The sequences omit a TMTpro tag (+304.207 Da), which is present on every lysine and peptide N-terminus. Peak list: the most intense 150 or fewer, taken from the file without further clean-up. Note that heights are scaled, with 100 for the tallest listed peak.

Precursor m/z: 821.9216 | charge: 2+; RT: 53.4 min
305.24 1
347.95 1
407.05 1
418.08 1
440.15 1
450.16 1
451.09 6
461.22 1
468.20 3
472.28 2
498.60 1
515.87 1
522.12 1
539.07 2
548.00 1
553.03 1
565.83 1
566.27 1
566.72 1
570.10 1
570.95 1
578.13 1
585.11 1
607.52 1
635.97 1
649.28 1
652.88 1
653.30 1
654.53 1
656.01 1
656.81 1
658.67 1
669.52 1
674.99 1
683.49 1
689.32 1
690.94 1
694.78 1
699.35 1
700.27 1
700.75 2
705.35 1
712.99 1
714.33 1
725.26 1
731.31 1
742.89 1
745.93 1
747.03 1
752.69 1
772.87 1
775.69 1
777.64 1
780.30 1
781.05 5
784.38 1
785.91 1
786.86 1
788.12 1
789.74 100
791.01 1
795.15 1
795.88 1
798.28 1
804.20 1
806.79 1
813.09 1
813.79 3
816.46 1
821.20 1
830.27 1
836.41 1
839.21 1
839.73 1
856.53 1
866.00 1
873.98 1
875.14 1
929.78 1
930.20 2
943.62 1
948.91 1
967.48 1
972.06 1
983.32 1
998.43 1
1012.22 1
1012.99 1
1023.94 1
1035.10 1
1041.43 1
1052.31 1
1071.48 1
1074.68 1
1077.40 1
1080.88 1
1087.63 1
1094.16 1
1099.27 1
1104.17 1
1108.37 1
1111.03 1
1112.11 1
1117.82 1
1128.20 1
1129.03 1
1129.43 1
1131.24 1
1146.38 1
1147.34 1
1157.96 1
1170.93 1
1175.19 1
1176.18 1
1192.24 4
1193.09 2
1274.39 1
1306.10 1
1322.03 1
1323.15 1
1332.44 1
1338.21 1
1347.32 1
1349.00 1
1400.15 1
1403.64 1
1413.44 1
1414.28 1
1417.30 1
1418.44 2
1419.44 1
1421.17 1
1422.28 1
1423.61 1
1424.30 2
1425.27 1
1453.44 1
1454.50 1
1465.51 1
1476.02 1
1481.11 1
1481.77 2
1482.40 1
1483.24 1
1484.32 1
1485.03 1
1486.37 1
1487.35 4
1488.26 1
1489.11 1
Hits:
* YANYNM[Oxidation]DK - medium
Matched peaks:
y1 451.09
b1 468.20
b2 539.07
b5 930.20
b7 1192.24
b7 isotope 1193.09

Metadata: Sampled organism(s): Bacillus phage SPO1. Experimental condition: material: phage-infected cell lysate; extract: soluble protein after heat treatment (PISA); multiplexed conditions: buffer control, 3′3′-cGAMP 200 µM, 3′3′-cGG 200 µM; heat gradient 48–58 °C. Digestion enzyme: trypsin. The instrument in this experiment was Orbitrap Eclipse; ions were fragmented by CID. The fragment scans are low resolution (about ±0.5 m/z).